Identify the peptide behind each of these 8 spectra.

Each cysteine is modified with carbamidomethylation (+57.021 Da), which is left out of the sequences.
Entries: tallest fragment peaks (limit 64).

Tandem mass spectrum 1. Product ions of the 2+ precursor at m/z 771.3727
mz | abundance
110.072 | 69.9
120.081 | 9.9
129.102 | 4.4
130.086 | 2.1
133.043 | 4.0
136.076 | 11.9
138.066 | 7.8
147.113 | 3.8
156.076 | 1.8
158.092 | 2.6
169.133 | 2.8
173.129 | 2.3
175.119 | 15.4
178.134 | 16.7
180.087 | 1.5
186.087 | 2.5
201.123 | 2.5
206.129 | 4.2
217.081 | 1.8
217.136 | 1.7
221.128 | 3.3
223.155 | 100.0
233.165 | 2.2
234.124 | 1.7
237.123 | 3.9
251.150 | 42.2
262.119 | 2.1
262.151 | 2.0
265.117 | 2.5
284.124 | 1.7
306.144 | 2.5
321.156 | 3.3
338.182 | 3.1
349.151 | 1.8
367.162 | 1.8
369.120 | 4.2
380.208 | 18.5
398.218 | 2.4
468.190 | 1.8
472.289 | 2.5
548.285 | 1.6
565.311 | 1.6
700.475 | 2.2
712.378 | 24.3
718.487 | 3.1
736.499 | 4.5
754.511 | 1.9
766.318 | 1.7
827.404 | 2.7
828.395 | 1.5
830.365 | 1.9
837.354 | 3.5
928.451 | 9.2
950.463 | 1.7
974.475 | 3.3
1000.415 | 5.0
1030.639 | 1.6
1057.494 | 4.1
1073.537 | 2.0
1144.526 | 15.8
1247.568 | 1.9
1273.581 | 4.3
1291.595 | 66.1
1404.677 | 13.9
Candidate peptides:
* HIFSETDFNIYR 99%
Explained peaks: 110.072 [Imm-H] | 120.081 [Imm-F] | 136.076 [Imm-Y] | 158.092 [y1-NH3] | 175.119 [y1] | 217.081 [int SE] | 223.155 [a2] | 234.124 [int FN-CO] | 251.150 [b2] | 262.119 [int FN] | 321.156 [y2-NH3] | 338.182 [y2] | 380.208 [b3-H2O] | 398.218 [b3] | 548.285 [y4-NH3] | 565.311 [y4] | 712.378 [y5] | 827.404 [y6] | 830.365 [b7] | 928.451 [y7] | 1057.494 [y8] | 1144.526 [y9] | 1273.581 [y10-H2O] | 1291.595 [y10] | 1404.677 [y11]

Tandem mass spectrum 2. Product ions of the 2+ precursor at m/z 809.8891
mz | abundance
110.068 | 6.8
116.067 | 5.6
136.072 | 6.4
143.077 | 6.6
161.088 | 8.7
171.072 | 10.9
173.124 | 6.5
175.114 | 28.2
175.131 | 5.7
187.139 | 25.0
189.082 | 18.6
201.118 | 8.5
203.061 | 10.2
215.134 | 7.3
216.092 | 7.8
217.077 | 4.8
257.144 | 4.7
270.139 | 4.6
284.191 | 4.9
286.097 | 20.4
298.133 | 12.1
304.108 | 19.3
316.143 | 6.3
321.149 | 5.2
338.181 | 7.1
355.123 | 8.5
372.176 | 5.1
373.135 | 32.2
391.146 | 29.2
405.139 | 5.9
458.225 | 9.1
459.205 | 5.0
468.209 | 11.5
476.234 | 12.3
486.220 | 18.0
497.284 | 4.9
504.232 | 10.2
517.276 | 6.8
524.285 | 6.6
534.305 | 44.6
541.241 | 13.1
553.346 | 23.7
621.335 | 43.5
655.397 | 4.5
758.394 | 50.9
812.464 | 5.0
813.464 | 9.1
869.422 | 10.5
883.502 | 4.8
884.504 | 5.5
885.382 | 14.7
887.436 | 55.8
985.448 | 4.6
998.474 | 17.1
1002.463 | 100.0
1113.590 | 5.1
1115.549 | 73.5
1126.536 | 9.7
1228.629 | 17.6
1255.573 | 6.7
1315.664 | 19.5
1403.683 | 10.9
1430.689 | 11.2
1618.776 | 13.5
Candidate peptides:
* STDSLIDEHSPVYR 99%
Explained peaks: 338.181 [y2] | 373.135 [b4-H2O] | 391.146 [b4] | 476.234 [a5] | 486.220 [b5-H2O] | 504.232 [b5] | 517.276 [y4-NH3] | 534.305 [y4] | 621.335 [y5] | 758.394 [y6] | 869.422 [y7-H2O] | 887.436 [y7] | 1002.463 [y8] | 1115.549 [y9] | 1228.629 [y10] | 1315.664 [y11] | 1430.689 [y12] | 1618.776 [precursor]

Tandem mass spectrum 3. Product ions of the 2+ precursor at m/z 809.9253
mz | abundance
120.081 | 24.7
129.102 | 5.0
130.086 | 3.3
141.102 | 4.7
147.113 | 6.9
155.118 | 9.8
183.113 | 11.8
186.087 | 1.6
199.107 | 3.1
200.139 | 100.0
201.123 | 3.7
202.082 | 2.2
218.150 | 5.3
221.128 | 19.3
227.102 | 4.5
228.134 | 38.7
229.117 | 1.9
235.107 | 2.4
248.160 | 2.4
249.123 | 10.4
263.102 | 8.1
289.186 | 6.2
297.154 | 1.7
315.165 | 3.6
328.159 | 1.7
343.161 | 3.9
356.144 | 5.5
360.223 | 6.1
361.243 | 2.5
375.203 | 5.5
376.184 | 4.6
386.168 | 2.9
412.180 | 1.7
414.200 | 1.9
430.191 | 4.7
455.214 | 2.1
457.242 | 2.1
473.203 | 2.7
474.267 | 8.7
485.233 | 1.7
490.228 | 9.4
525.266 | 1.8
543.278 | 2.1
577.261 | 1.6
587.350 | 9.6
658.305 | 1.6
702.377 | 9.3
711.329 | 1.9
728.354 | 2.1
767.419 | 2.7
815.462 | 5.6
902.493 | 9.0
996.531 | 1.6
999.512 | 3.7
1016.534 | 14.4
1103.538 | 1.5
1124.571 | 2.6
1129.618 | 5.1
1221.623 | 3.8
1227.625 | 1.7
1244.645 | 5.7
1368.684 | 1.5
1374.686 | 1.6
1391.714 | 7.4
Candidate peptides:
* NIFDINSLDLNAAAK 99%
Explained peaks: 120.081 [Imm-F] | 129.102 [y1-H2O] | 130.086 [y1-NH3] | 147.113 [y1] | 186.087 [int NA] | 200.139 [a2] | 201.123 [y2-NH3] | 202.082 [int NS] | 218.150 [y2] | 228.134 [b2] | 229.117 [int DI] | 235.107 [int FD-CO] | 263.102 [int FD] | 289.186 [y3] | 297.154 [int INS-H2O] | 315.165 [int INS] | 328.159 [int NAAA] | 343.161 [int DIN] | 360.223 [y4] | 375.203 [b3] | 376.184 [int IFD] | 414.200 [int DLNA] | 430.191 [int DINS] | 457.242 [y5-NH3] | 473.203 [b4-NH3] | 474.267 [y5] | 490.228 [b4] | 587.350 [y6] | 702.377 [y7] | 815.462 [y8] | 902.493 [y9] | 999.512 [y10-NH3] | 1016.534 [y10] | 1129.618 [y11] | 1227.625 [y12-NH3] | 1244.645 [y12] | 1374.686 [y13-NH3] | 1391.714 [y13]

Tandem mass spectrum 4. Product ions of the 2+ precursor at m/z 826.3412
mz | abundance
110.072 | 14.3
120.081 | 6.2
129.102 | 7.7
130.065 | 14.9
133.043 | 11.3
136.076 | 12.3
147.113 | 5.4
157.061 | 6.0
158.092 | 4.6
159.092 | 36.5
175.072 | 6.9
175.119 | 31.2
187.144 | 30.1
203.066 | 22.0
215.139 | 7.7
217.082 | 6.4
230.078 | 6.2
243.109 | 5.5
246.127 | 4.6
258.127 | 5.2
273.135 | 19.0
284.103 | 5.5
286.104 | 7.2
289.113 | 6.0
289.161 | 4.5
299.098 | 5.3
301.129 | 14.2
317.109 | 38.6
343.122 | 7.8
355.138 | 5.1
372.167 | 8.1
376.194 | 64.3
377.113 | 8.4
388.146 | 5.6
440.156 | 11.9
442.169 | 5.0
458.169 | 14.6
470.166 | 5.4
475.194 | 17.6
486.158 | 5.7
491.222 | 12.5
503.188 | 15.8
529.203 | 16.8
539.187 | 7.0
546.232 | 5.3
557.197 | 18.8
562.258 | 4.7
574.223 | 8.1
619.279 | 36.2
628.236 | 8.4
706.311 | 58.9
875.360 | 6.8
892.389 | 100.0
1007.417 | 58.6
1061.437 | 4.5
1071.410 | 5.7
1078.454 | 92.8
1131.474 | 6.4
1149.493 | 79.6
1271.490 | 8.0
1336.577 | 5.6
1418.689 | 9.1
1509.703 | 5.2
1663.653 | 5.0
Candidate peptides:
* SDNWAADWSGADSNR 99%
Explained peaks: 158.092 [y1-NH3] | 159.092 [Imm-W] | 175.072 [a2] | 175.119 [y1] | 203.066 [b2] | 230.078 [int DN] | 273.135 [int NW-CO] | 289.113 [a3] | 289.161 [y2] | 299.098 [b3-H2O] | 301.129 [int NW] | 317.109 [b3] | 372.167 [int NWA] | 376.194 [y3] | 388.146 [int ADSN] | 475.194 [a4] | 486.158 [b4-NH3] | 491.222 [y4] | 503.188 [b4] | 546.232 [a5] | 557.197 [b5-NH3] | 562.258 [y5] | 574.223 [b5] | 619.279 [y6] | 628.236 [b6-NH3] | 706.311 [y7] | 875.360 [y8-NH3] | 892.389 [y8] | 1007.417 [y9] | 1061.437 [y10-NH3] | 1078.454 [y10] | 1131.474 [y11-H2O] | 1149.493 [y11]

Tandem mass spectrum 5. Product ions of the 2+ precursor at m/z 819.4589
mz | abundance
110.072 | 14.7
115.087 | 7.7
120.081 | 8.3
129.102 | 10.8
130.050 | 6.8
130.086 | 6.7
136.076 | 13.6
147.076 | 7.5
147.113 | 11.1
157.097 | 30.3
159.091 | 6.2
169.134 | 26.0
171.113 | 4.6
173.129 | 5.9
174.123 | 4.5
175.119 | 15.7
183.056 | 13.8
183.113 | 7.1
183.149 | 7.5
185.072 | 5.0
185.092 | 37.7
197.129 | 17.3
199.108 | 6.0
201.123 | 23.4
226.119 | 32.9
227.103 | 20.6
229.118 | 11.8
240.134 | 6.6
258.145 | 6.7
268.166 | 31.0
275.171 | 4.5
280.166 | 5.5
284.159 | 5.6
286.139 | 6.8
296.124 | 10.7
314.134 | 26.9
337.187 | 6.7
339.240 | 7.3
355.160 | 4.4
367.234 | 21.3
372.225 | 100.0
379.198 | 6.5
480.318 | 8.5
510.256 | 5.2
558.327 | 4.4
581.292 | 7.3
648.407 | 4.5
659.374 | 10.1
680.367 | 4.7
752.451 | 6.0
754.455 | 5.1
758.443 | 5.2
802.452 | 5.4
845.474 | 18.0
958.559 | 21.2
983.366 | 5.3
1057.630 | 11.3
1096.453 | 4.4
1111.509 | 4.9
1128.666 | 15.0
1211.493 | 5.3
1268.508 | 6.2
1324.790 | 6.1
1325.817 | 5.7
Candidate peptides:
* SPEPVAVISVTSVPQK 99%
Explained peaks: 129.102 [y1-H2O] | 130.086 [y1-NH3] | 147.113 [y1] | 157.097 [a2] | 169.134 [int PV-CO] | 171.113 [int VA] | 173.129 [int IS-CO] | 183.113 [int IS-H2O] | 185.092 [b2] | 197.129 [int PV] | 199.108 [int PE-CO] | 201.123 [int IS] | 226.119 [int PQ] | 227.103 [int PE] | 258.145 [y2-NH3] | 268.166 [int PVA] | 275.171 [y2] | 284.159 [int SVP] | 286.139 [a3] | 296.124 [b3-H2O] | 314.134 [b3] | 367.234 [int PVAV] | 372.225 [y3] | 480.318 [int PVAVI] | 510.256 [b5] | 558.327 [y5] | 581.292 [b6] | 659.374 [y6] | 680.367 [b7] | 758.443 [y7] | 845.474 [y8] | 958.559 [y9] | 1057.630 [y10] | 1128.666 [y11] | 1324.790 [y13]

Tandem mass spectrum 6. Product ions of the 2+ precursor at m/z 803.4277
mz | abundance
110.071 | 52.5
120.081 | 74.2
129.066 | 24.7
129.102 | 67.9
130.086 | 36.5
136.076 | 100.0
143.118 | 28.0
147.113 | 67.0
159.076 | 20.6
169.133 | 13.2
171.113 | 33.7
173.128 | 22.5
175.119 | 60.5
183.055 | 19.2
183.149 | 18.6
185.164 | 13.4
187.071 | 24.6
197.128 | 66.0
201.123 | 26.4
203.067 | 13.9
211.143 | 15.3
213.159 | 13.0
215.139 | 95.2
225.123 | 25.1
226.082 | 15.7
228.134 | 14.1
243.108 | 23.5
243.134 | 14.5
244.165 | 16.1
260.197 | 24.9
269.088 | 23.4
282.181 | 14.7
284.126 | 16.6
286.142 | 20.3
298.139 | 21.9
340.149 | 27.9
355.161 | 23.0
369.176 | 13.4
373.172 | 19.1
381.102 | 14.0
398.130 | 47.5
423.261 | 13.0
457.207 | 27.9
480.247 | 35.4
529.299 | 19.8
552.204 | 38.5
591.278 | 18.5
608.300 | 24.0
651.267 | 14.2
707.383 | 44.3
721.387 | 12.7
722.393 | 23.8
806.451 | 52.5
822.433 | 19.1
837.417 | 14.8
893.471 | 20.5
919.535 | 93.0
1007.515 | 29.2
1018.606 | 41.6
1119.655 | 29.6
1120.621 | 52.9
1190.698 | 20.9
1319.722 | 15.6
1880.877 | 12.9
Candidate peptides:
* VADSILNATIQFGEK 99%
Explained peaks: 120.081 [Imm-F] | 129.102 [y1-H2O] | 130.086 [y1-NH3] | 143.118 [a2] | 147.113 [y1] | 171.113 [b2] | 286.142 [b3] | 355.161 [b4-H2O] | 373.172 [b4] | 480.247 [y4] | 591.278 [y5-NH3] | 608.300 [y5] | 721.387 [y6] | 822.433 [y7] | 893.471 [y8] | 1007.515 [y9]

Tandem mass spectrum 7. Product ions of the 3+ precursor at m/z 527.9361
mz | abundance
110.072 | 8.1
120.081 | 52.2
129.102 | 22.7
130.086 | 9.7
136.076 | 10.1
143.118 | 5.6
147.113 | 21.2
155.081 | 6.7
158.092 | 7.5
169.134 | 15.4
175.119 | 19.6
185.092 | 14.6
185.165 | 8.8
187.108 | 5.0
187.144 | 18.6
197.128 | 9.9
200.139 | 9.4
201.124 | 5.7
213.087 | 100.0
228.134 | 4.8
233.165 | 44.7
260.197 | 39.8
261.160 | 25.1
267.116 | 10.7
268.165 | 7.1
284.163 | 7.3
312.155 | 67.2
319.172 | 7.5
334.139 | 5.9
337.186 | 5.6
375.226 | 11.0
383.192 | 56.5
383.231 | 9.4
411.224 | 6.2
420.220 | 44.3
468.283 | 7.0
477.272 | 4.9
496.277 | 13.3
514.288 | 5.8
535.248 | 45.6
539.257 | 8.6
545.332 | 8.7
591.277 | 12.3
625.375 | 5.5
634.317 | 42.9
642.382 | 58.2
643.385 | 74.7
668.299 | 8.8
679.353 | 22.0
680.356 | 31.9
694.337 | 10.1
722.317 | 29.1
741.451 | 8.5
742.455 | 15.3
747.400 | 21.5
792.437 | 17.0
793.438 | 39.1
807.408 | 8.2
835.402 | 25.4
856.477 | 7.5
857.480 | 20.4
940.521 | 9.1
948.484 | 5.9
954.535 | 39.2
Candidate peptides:
* KEGFEMIIVDTSGR 99%
Explained peaks: 120.081 [Imm-F] | 158.092 [y1-NH3] | 175.119 [y1] | 319.172 [y3] | 334.139 [int EGF] | 420.220 [y4] | 535.248 [y5] | 591.277 [b5] | 634.317 [y6] | 722.317 [b6] | 747.400 [y7] | 807.408 [a7] | 835.402 [b7] | 948.484 [b8]

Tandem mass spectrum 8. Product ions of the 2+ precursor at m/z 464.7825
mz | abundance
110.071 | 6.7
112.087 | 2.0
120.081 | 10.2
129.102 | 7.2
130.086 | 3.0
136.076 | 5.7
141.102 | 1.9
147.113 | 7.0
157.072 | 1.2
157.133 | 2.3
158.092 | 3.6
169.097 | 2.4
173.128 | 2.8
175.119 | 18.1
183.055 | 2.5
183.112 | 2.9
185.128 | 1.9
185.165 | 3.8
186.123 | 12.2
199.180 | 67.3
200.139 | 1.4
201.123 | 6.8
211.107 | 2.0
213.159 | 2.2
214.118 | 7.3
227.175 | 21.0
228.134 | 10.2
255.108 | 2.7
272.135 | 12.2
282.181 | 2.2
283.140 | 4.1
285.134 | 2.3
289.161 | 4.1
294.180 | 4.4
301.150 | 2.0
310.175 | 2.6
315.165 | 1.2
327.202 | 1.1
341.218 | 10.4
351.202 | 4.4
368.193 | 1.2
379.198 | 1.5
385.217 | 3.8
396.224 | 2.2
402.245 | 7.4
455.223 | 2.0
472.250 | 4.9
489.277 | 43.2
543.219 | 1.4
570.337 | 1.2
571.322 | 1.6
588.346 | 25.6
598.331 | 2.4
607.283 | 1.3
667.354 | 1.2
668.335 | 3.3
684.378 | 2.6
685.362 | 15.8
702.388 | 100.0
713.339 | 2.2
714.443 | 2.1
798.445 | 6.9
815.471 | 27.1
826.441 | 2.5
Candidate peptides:
* ILNVSLNR 99%
Explained peaks: 112.087 [Imm-R-NH3] | 158.092 [y1-NH3] | 173.128 [int SL-CO] | 175.119 [y1] | 183.112 [int SL-H2O] | 186.123 [int NV-CO] | 199.180 [a2] | 200.139 [int LN-CO] | 201.123 [int SL] | 214.118 [int NV] | 227.175 [b2] | 228.134 [int LN] | 272.135 [y2-NH3] | 283.140 [int NVS-H2O] | 289.161 [y2] | 301.150 [int NVS] | 315.165 [int SLN] | 327.202 [int LNV] | 341.218 [b3] | 385.217 [y3-NH3] | 402.245 [y3] | 472.250 [y4-NH3] | 489.277 [y4] | 570.337 [y5-H2O] | 571.322 [y5-NH3] | 588.346 [y5] | 684.378 [y6-H2O] | 685.362 [y6-NH3] | 702.388 [y6] | 798.445 [y7-NH3] | 815.471 [y7]

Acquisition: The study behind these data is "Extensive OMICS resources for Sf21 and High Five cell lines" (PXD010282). Species listed for the study: Spodoptera frugiperda and Trichoplusia ni. The protease here was trypsin. The peak lists were processed by MaxQuant, which moves fragments of known charge to their 1+ m/z.